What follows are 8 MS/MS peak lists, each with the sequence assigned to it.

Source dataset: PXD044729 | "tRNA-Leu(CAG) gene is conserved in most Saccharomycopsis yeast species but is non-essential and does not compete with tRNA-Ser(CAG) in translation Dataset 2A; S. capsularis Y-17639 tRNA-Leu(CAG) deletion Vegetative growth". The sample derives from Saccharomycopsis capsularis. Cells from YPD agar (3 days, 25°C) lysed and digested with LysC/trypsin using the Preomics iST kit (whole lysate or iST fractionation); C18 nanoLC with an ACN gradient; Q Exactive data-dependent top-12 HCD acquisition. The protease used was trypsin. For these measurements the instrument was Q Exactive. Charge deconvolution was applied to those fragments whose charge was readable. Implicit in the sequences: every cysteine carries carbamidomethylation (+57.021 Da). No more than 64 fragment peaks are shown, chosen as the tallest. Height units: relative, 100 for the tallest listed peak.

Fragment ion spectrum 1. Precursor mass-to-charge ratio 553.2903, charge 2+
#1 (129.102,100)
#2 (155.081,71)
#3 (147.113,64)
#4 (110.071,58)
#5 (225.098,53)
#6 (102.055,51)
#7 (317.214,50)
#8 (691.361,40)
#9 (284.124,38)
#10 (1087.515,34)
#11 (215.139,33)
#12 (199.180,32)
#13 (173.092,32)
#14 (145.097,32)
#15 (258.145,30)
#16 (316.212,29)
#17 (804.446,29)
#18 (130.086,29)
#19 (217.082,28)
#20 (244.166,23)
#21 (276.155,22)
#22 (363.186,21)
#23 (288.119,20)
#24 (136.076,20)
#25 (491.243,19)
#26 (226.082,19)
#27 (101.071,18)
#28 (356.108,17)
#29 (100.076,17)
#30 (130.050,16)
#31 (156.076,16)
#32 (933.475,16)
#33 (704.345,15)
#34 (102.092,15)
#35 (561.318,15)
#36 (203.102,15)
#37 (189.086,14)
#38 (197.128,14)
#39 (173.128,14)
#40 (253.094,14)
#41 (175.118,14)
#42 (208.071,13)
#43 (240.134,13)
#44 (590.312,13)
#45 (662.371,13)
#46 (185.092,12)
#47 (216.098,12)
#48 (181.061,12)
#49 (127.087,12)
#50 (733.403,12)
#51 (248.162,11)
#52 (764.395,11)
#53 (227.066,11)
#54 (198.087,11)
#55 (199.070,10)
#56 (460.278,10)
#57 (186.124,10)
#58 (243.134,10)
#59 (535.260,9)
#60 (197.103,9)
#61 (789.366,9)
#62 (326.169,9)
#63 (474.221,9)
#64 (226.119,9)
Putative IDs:
#1 ATELTVQSEK 0.99
Precursor error: -0.2 ppm
Peaks accounted for:
#1 (129.102,100) y1-H2O
#2 (155.081,71) b2-H2O
#3 (147.113,64) y1
#4 (110.071,58) unassigned
#5 (225.098,53) unassigned
#6 (102.055,51) immonium E
#7 (317.214,50) unassigned
#8 (691.361,40) y6
#9 (284.124,38) b3-H2O
#10 (1087.515,34) unassigned
#11 (215.139,33) unassigned
#12 (199.180,32) unassigned
#13 (173.092,32) b2
#14 (145.097,32) a2
#15 (258.145,30) y2-H2O
#16 (316.212,29) unassigned
#17 (804.446,29) y7
#18 (130.086,29) y1-NH3
#19 (217.082,28) unassigned
#20 (244.166,23) unassigned
#21 (276.155,22) y2
#22 (363.186,21) y3
#23 (288.119,20) unassigned
#24 (136.076,20) unassigned
#25 (491.243,19) y4
#26 (226.082,19) unassigned
#27 (101.071,18) immonium Q
#28 (356.108,17) unassigned
#29 (100.076,17) unassigned
#30 (130.050,16) unassigned
#31 (156.076,16) unassigned
#32 (933.475,16) y8
#33 (704.345,15) unassigned
#34 (102.092,15) unassigned
#35 (561.318,15) unassigned
#36 (203.102,15) unassigned
#37 (189.086,14) unassigned
#38 (197.128,14) unassigned
#39 (173.128,14) unassigned
#40 (253.094,14) unassigned
#41 (175.118,14) unassigned
#42 (208.071,13) unassigned
#43 (240.134,13) unassigned
#44 (590.312,13) y5
#45 (662.371,13) unassigned
#46 (185.092,12) unassigned
#47 (216.098,12) unassigned
#48 (181.061,12) unassigned
#49 (127.087,12) unassigned
#50 (733.403,12) unassigned
#51 (248.162,11) unassigned
#52 (764.395,11) unassigned
#53 (227.066,11) unassigned
#54 (198.087,11) unassigned
#55 (199.070,10) unassigned
#56 (460.278,10) unassigned
#57 (186.124,10) unassigned
#58 (243.134,10) unassigned
#59 (535.260,9) unassigned
#60 (197.103,9) unassigned
#61 (789.366,9) unassigned
#62 (326.169,9) unassigned
#63 (474.221,9) y4-NH3
#64 (226.119,9) unassigned

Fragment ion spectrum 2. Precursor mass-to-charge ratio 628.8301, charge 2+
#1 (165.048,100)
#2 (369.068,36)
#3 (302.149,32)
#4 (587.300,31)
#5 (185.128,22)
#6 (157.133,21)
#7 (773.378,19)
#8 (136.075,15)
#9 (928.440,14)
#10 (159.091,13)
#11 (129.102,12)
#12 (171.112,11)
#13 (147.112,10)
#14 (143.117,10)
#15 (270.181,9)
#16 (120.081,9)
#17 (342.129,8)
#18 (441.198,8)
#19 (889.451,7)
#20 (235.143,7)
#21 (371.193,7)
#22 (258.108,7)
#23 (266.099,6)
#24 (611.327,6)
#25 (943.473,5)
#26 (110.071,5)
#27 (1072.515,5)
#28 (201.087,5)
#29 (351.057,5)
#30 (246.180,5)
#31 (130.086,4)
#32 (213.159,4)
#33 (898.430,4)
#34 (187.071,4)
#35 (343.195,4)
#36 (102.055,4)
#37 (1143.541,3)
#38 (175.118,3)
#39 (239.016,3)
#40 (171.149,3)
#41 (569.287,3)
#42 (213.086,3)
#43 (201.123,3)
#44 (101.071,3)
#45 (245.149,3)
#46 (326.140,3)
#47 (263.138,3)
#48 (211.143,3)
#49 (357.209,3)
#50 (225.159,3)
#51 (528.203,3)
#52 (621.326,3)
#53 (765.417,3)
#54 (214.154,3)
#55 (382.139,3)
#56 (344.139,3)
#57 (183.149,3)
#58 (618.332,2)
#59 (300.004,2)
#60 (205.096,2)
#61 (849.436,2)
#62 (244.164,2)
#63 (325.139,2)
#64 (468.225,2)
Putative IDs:
#1 IAEGIWPDEVK 0.99
Precursor error: +0.6 ppm
Peaks accounted for:
#1 (165.048,100) unassigned
#2 (369.068,36) unassigned
#3 (302.149,32) unassigned
#4 (587.300,31) y5
#5 (185.128,22) b2
#6 (157.133,21) a2
#7 (773.378,19) y6
#8 (136.075,15) unassigned
#9 (928.440,14) unassigned
#10 (159.091,13) immonium W
#11 (129.102,12) y1-H2O
#12 (171.112,11) unassigned
#13 (147.112,10) y1
#14 (143.117,10) unassigned
#15 (270.181,9) unassigned
#16 (120.081,9) unassigned
#17 (342.129,8) int(PDE)
#18 (441.198,8) int(PDEV)
#19 (889.451,7) unassigned
#20 (235.143,7) unassigned
#21 (371.193,7) b4
#22 (258.108,7) int(AEG)
#23 (266.099,6) unassigned
#24 (611.327,6) unassigned
#25 (943.473,5) y8
#26 (110.071,5) unassigned
#27 (1072.515,5) y9
#28 (201.087,5) unassigned
#29 (351.057,5) unassigned
#30 (246.180,5) y2
#31 (130.086,4) y1-NH3
#32 (213.159,4) unassigned
#33 (898.430,4) unassigned
#34 (187.071,4) unassigned
#35 (343.195,4) a4
#36 (102.055,4) immonium E
#37 (1143.541,3) unassigned
#38 (175.118,3) unassigned
#39 (239.016,3) unassigned
#40 (171.149,3) unassigned
#41 (569.287,3) y5-H2O
#42 (213.086,3) unassigned
#43 (201.123,3) unassigned
#44 (101.071,3) unassigned
#45 (245.149,3) unassigned
#46 (326.140,3) unassigned
#47 (263.138,3) unassigned
#48 (211.143,3) unassigned
#49 (357.209,3) y3-H2O
#50 (225.159,3) unassigned
#51 (528.203,3) int(WPDE)
#52 (621.326,3) unassigned
#53 (765.417,3) unassigned
#54 (214.154,3) unassigned
#55 (382.139,3) unassigned
#56 (344.139,3) unassigned
#57 (183.149,3) unassigned
#58 (618.332,2) unassigned
#59 (300.004,2) unassigned
#60 (205.096,2) unassigned
#61 (849.436,2) unassigned
#62 (244.164,2) unassigned
#63 (325.139,2) unassigned
#64 (468.225,2) unassigned

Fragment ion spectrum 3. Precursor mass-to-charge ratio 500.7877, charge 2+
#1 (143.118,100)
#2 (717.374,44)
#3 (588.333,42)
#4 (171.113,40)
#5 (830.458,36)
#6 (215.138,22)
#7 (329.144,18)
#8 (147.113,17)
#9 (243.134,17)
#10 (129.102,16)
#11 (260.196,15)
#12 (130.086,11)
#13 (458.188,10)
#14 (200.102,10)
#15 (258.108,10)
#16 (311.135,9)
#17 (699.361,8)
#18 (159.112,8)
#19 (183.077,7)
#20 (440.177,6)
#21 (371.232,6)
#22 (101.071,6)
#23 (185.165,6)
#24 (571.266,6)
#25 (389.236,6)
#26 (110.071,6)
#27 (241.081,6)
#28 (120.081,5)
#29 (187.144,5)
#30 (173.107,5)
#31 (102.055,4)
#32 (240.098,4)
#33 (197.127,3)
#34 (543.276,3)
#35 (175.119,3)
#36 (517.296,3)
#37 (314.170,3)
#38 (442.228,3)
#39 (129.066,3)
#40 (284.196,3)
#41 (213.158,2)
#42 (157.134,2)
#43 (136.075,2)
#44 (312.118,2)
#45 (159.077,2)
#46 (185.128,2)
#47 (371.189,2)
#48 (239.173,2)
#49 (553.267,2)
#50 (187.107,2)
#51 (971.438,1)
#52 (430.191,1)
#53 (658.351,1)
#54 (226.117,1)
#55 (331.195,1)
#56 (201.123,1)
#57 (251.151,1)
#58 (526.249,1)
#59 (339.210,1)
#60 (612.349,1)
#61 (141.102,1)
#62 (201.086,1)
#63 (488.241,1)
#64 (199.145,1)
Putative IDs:
#1 AVIEAQEIK 0.99
Precursor error: +0.8 ppm
Peaks accounted for:
#1 (143.118,100) a2
#2 (717.374,44) y6
#3 (588.333,42) y5
#4 (171.113,40) b2
#5 (830.458,36) y7
#6 (215.138,22) int(IE-CO)
#7 (329.144,18) int(EAQ)
#8 (147.113,17) y1
#9 (243.134,17) int(IE)
#10 (129.102,16) y1-H2O
#11 (260.196,15) y2
#12 (130.086,11) y1-NH3
#13 (458.188,10) int(EAQE)
#14 (200.102,10) int(AQ)
#15 (258.108,10) int(QE)
#16 (311.135,9) int(EAQ-H2O)
#17 (699.361,8) y6-H2O
#18 (159.112,8) unassigned
#19 (183.077,7) int(EA-H2O)
#20 (440.177,6) unassigned
#21 (371.232,6) y3-H2O
#22 (101.071,6) immonium Q
#23 (185.165,6) int(VI-CO)
#24 (571.266,6) unassigned
#25 (389.236,6) y3
#26 (110.071,6) unassigned
#27 (241.081,6) unassigned
#28 (120.081,5) unassigned
#29 (187.144,5) unassigned
#30 (173.107,5) unassigned
#31 (102.055,4) immonium E
#32 (240.098,4) int(QE-H2O)
#33 (197.127,3) unassigned
#34 (543.276,3) unassigned
#35 (175.119,3) unassigned
#36 (517.296,3) y4
#37 (314.170,3) int(IEA)
#38 (442.228,3) int(IEAQ)
#39 (129.066,3) unassigned
#40 (284.196,3) b3
#41 (213.158,2) int(VI)
#42 (157.134,2) unassigned
#43 (136.075,2) unassigned
#44 (312.118,2) unassigned
#45 (159.077,2) unassigned
#46 (185.128,2) unassigned
#47 (371.189,2) int(QEI)
#48 (239.173,2) unassigned
#49 (553.267,2) unassigned
#50 (187.107,2) unassigned
#51 (971.438,1) unassigned
#52 (430.191,1) unassigned
#53 (658.351,1) unassigned
#54 (226.117,1) unassigned
#55 (331.195,1) unassigned
#56 (201.123,1) unassigned
#57 (251.151,1) unassigned
#58 (526.249,1) unassigned
#59 (339.210,1) unassigned
#60 (612.349,1) unassigned
#61 (141.102,1) unassigned
#62 (201.086,1) int(EA)
#63 (488.241,1) unassigned
#64 (199.145,1) unassigned

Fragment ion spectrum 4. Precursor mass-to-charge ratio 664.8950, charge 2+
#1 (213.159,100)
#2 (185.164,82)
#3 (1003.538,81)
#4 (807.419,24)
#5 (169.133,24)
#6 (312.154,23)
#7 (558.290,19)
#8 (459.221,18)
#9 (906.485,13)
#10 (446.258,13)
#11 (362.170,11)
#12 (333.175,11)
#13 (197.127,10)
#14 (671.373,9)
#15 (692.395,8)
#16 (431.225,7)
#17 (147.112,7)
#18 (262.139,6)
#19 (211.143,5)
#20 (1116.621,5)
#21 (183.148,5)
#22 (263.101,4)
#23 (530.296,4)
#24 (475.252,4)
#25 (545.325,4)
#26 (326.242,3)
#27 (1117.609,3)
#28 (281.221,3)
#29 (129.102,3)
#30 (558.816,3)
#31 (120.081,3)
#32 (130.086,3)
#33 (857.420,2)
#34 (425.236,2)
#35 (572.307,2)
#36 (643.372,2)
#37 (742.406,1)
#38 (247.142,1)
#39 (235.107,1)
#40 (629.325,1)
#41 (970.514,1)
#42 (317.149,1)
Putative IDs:
#1 IVLPVDFVIADK 0.99
Precursor error: +0.2 ppm
Peaks accounted for:
#1 (213.159,100) b2
#2 (185.164,82) a2
#3 (1003.538,81) y9
#4 (807.419,24) y7
#5 (169.133,24) int(PV-CO)
#6 (312.154,23) int(PVD)
#7 (558.290,19) int(PVDFV)
#8 (459.221,18) int(PVDF)
#9 (906.485,13) y8
#10 (446.258,13) y4
#11 (362.170,11) int(VDF)
#12 (333.175,11) y3
#13 (197.127,10) int(PV)
#14 (671.373,9) int(PVDFVI)
#15 (692.395,8) y6
#16 (431.225,7) unassigned
#17 (147.112,7) y1
#18 (262.139,6) y2
#19 (211.143,5) int(LP)
#20 (1116.621,5) y10
#21 (183.148,5) int(LP-CO)
#22 (263.101,4) int(DF)
#23 (530.296,4) unassigned
#24 (475.252,4) int(DFVI)
#25 (545.325,4) y5
#26 (326.242,3) b3
#27 (1117.609,3) unassigned
#28 (281.221,3) unassigned
#29 (129.102,3) y1-H2O
#30 (558.816,3) y10 2+
#31 (120.081,3) immonium F
#32 (130.086,3) y1-NH3
#33 (857.420,2) unassigned
#34 (425.236,2) int(LPVD)
#35 (572.307,2) unassigned
#36 (643.372,2) unassigned
#37 (742.406,1) unassigned
#38 (247.142,1) int(FV)
#39 (235.107,1) int(DF-CO)
#40 (629.325,1) unassigned
#41 (970.514,1) unassigned
#42 (317.149,1) unassigned

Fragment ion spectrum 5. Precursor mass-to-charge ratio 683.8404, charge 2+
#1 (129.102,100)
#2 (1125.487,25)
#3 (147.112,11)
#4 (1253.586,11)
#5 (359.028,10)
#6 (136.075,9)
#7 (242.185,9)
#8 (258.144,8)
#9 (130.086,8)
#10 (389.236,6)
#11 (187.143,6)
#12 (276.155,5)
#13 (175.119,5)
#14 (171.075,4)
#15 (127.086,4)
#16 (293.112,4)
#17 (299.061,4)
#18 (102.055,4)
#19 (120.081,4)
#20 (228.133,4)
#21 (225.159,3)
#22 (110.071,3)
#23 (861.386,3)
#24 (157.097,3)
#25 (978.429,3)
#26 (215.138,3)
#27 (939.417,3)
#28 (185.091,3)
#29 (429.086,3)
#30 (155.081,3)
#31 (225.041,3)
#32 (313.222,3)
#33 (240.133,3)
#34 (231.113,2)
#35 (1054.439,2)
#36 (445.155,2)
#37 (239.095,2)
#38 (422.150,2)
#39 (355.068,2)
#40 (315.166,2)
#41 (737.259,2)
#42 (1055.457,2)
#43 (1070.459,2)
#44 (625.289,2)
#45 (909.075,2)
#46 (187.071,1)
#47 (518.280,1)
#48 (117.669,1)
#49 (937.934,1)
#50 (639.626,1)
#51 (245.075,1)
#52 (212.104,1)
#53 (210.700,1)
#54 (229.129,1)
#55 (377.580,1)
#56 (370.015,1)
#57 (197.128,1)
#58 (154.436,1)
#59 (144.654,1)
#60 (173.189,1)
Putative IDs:
#1 LKADEEYEIEK 0.99
Precursor error: -0.1 ppm
Peaks accounted for:
#1 (129.102,100) y1-H2O
#2 (1125.487,25) y9
#3 (147.112,11) y1
#4 (1253.586,11) y10
#5 (359.028,10) unassigned
#6 (136.075,9) immonium Y
#7 (242.185,9) b2
#8 (258.144,8) y2-H2O
#9 (130.086,8) y1-NH3
#10 (389.236,6) y3
#11 (187.143,6) unassigned
#12 (276.155,5) y2
#13 (175.119,5) unassigned
#14 (171.075,4) unassigned
#15 (127.086,4) unassigned
#16 (293.112,4) unassigned
#17 (299.061,4) unassigned
#18 (102.055,4) immonium E
#19 (120.081,4) unassigned
#20 (228.133,4) unassigned
#21 (225.159,3) b2-NH3
#22 (110.071,3) unassigned
#23 (861.386,3) unassigned
#24 (157.097,3) unassigned
#25 (978.429,3) b8
#26 (215.138,3) unassigned
#27 (939.417,3) y7
#28 (185.091,3) unassigned
#29 (429.086,3) unassigned
#30 (155.081,3) unassigned
#31 (225.041,3) unassigned
#32 (313.222,3) b3
#33 (240.133,3) unassigned
#34 (231.113,2) unassigned
#35 (1054.439,2) y8
#36 (445.155,2) int(ADEE)
#37 (239.095,2) unassigned
#38 (422.150,2) int(EEY)
#39 (355.068,2) unassigned
#40 (315.166,2) int(KAD)
#41 (737.259,2) unassigned
#42 (1055.457,2) unassigned
#43 (1070.459,2) unassigned
#44 (625.289,2) unassigned
#45 (909.075,2) unassigned
#46 (187.071,1) unassigned
#47 (518.280,1) y4
#48 (117.669,1) unassigned
#49 (937.934,1) unassigned
#50 (639.626,1) unassigned
#51 (245.075,1) unassigned
#52 (212.104,1) unassigned
#53 (210.700,1) unassigned
#54 (229.129,1) unassigned
#55 (377.580,1) unassigned
#56 (370.015,1) unassigned
#57 (197.128,1) unassigned
#58 (154.436,1) unassigned
#59 (144.654,1) unassigned
#60 (173.189,1) unassigned

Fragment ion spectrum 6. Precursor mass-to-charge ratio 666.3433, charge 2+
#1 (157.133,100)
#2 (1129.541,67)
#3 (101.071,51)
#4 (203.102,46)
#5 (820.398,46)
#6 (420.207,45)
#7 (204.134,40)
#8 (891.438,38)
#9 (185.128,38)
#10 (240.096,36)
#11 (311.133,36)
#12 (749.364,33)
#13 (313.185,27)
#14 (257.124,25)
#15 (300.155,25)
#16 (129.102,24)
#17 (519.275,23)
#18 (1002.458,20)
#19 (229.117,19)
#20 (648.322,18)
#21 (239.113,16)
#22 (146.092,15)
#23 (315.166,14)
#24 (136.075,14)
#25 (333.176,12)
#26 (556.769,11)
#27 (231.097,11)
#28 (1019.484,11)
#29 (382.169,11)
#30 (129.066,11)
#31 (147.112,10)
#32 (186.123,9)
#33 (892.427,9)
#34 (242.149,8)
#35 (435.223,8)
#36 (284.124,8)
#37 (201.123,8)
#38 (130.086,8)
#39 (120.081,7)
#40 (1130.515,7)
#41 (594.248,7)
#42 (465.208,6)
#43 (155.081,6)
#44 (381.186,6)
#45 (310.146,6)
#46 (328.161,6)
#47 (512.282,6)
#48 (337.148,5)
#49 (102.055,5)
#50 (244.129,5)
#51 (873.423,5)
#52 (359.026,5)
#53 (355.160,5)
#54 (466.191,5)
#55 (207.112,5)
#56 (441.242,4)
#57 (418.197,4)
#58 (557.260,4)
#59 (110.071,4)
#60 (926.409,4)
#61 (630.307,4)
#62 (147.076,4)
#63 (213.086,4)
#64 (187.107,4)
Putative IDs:
#1 AIQQAATEVSEGK 0.99
Precursor error: -0.6 ppm
Peaks accounted for:
#1 (157.133,100) a2
#2 (1129.541,67) y11-H2O
#3 (101.071,51) immonium Q
#4 (203.102,46) int(TE-CO)
#5 (820.398,46) y8
#6 (420.207,45) y4
#7 (204.134,40) y2
#8 (891.438,38) y9
#9 (185.128,38) b2
#10 (240.096,36) unassigned
#11 (311.133,36) unassigned
#12 (749.364,33) y7
#13 (313.185,27) b3
#14 (257.124,25) int(QQ)
#15 (300.155,25) unassigned
#16 (129.102,24) y1-H2O
#17 (519.275,23) y5
#18 (1002.458,20) unassigned
#19 (229.117,19) int(EV)
#20 (648.322,18) y6
#21 (239.113,16) unassigned
#22 (146.092,15) unassigned
#23 (315.166,14) y3-H2O
#24 (136.075,14) unassigned
#25 (333.176,12) y3
#26 (556.769,11) unassigned
#27 (231.097,11) int(TE)
#28 (1019.484,11) unassigned
#29 (382.169,11) unassigned
#30 (129.066,11) unassigned
#31 (147.112,10) y1
#32 (186.123,9) y2-H2O
#33 (892.427,9) unassigned
#34 (242.149,8) int(IQ)
#35 (435.223,8) unassigned
#36 (284.124,8) unassigned
#37 (201.123,8) int(EV-CO)
#38 (130.086,8) y1-NH3
#39 (120.081,7) unassigned
#40 (1130.515,7) unassigned
#41 (594.248,7) unassigned
#42 (465.208,6) unassigned
#43 (155.081,6) unassigned
#44 (381.186,6) unassigned
#45 (310.146,6) unassigned
#46 (328.161,6) int(QQA)
#47 (512.282,6) b5
#48 (337.148,5) unassigned
#49 (102.055,5) immonium E
#50 (244.129,5) int(AAT)
#51 (873.423,5) y9-H2O
#52 (359.026,5) unassigned
#53 (355.160,5) unassigned
#54 (466.191,5) unassigned
#55 (207.112,5) unassigned
#56 (441.242,4) b4
#57 (418.197,4) unassigned
#58 (557.260,4) unassigned
#59 (110.071,4) unassigned
#60 (926.409,4) unassigned
#61 (630.307,4) y6-H2O
#62 (147.076,4) unassigned
#63 (213.086,4) int(TE-H2O)
#64 (187.107,4) y2-NH3

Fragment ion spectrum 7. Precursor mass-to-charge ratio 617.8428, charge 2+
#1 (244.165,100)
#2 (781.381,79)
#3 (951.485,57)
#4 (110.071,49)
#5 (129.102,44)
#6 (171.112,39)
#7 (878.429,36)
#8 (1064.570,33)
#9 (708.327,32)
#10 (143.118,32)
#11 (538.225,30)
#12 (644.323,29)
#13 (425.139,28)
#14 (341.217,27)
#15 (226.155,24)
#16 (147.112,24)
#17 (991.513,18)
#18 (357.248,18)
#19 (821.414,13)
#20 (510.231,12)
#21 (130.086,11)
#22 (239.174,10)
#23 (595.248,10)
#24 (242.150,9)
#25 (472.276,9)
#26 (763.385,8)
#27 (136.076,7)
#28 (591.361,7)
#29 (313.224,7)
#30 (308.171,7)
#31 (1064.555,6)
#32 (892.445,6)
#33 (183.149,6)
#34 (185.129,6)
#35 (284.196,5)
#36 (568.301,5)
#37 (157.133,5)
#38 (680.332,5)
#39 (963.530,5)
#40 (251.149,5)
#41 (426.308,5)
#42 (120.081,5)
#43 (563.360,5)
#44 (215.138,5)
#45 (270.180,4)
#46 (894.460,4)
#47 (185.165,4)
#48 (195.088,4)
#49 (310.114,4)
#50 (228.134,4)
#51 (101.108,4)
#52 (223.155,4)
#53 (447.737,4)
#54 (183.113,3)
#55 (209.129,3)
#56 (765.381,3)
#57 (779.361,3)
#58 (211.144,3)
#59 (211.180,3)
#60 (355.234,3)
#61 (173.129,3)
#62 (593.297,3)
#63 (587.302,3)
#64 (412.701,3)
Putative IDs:
#1 VAIGIHGDDIPK 0.99
Precursor error: -0.6 ppm
Peaks accounted for:
#1 (244.165,100) y2
#2 (781.381,79) y7
#3 (951.485,57) y9
#4 (110.071,49) immonium H
#5 (129.102,44) y1-H2O
#6 (171.112,39) b2
#7 (878.429,36) b9
#8 (1064.570,33) y10
#9 (708.327,32) unassigned
#10 (143.118,32) a2
#11 (538.225,30) unassigned
#12 (644.323,29) y6
#13 (425.139,28) int(HGDD)
#14 (341.217,27) b4
#15 (226.155,24) y2-H2O
#16 (147.112,24) y1
#17 (991.513,18) b10
#18 (357.248,18) y3
#19 (821.414,13) unassigned
#20 (510.231,12) unassigned
#21 (130.086,11) y1-NH3
#22 (239.174,10) unassigned
#23 (595.248,10) unassigned
#24 (242.150,9) int(AIG)
#25 (472.276,9) y4
#26 (763.385,8) unassigned
#27 (136.076,7) unassigned
#28 (591.361,7) b6
#29 (313.224,7) a4
#30 (308.171,7) int(GIH)
#31 (1064.555,6) unassigned
#32 (892.445,6) unassigned
#33 (183.149,6) int(IP-CO)
#34 (185.129,6) int(AI)
#35 (284.196,5) b3
#36 (568.301,5) unassigned
#37 (157.133,5) int(AI-CO)
#38 (680.332,5) unassigned
#39 (963.530,5) unassigned
#40 (251.149,5) int(IH)
#41 (426.308,5) unassigned
#42 (120.081,5) unassigned
#43 (563.360,5) a6
#44 (215.138,5) unassigned
#45 (270.180,4) unassigned
#46 (894.460,4) y8
#47 (185.165,4) unassigned
#48 (195.088,4) int(HG)
#49 (310.114,4) int(HGD)
#50 (228.134,4) unassigned
#51 (101.108,4) immonium K
#52 (223.155,4) int(IH-CO)
#53 (447.737,4) y8 2+
#54 (183.113,3) unassigned
#55 (209.129,3) unassigned
#56 (765.381,3) unassigned
#57 (779.361,3) unassigned
#58 (211.144,3) int(IP)
#59 (211.180,3) unassigned
#60 (355.234,3) int(AIGI)
#61 (173.129,3) unassigned
#62 (593.297,3) unassigned
#63 (587.302,3) y5
#64 (412.701,3) unassigned

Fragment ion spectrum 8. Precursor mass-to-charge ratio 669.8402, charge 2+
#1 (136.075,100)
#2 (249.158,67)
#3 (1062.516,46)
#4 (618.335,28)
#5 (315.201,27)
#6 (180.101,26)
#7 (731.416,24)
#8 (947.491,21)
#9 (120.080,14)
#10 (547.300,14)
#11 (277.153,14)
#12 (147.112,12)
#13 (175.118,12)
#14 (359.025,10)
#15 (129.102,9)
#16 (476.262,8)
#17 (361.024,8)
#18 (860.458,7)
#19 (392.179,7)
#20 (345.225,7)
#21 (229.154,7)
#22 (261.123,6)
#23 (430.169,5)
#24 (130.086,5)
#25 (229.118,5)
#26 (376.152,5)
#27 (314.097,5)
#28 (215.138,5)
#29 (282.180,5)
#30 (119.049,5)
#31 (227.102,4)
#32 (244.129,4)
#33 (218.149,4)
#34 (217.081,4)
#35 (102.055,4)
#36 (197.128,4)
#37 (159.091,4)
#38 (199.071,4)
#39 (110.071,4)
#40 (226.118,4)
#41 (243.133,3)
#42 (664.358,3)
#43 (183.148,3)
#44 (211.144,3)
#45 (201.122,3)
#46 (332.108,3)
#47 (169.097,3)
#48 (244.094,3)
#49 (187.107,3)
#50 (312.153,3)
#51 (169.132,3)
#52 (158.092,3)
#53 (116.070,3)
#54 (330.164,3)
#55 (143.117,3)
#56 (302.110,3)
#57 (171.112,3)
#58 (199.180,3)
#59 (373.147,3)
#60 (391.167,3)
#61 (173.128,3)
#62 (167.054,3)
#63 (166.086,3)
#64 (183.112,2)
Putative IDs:
#1 YLDSELAAMGIR 0.99
Precursor error: +0.7 ppm
Peaks accounted for:
#1 (136.075,100) immonium Y
#2 (249.158,67) a2
#3 (1062.516,46) y10
#4 (618.335,28) y6
#5 (315.201,27) unassigned
#6 (180.101,26) unassigned
#7 (731.416,24) y7
#8 (947.491,21) y9
#9 (120.080,14) unassigned
#10 (547.300,14) y5
#11 (277.153,14) b2
#12 (147.112,12) unassigned
#13 (175.118,12) y1
#14 (359.025,10) unassigned
#15 (129.102,9) unassigned
#16 (476.262,8) y4
#17 (361.024,8) unassigned
#18 (860.458,7) y8
#19 (392.179,7) b3
#20 (345.225,7) y3
#21 (229.154,7) unassigned
#22 (261.123,6) unassigned
#23 (430.169,5) unassigned
#24 (130.086,5) unassigned
#25 (229.118,5) int(LD)
#26 (376.152,5) unassigned
#27 (314.097,5) int(DSE-H2O)
#28 (215.138,5) int(EL-CO)
#29 (282.180,5) unassigned
#30 (119.049,5) unassigned
#31 (227.102,4) unassigned
#32 (244.129,4) unassigned
#33 (218.149,4) unassigned
#34 (217.081,4) int(SE)
#35 (102.055,4) immonium E
#36 (197.128,4) unassigned
#37 (159.091,4) unassigned
#38 (199.071,4) int(SE-H2O)
#39 (110.071,4) unassigned
#40 (226.118,4) unassigned
#41 (243.133,3) int(EL)
#42 (664.358,3) unassigned
#43 (183.148,3) unassigned
#44 (211.144,3) unassigned
#45 (201.122,3) int(LD-CO)
#46 (332.108,3) int(DSE)
#47 (169.097,3) unassigned
#48 (244.094,3) unassigned
#49 (187.107,3) unassigned
#50 (312.153,3) int(SEL-H2O)
#51 (169.132,3) unassigned
#52 (158.092,3) y1-NH3
#53 (116.070,3) unassigned
#54 (330.164,3) int(SEL)
#55 (143.117,3) int(GI-CO)
#56 (302.110,3) unassigned
#57 (171.112,3) int(GI)
#58 (199.180,3) unassigned
#59 (373.147,3) unassigned
#60 (391.167,3) unassigned
#61 (173.128,3) unassigned
#62 (167.054,3) unassigned
#63 (166.086,3) unassigned
#64 (183.112,2) unassigned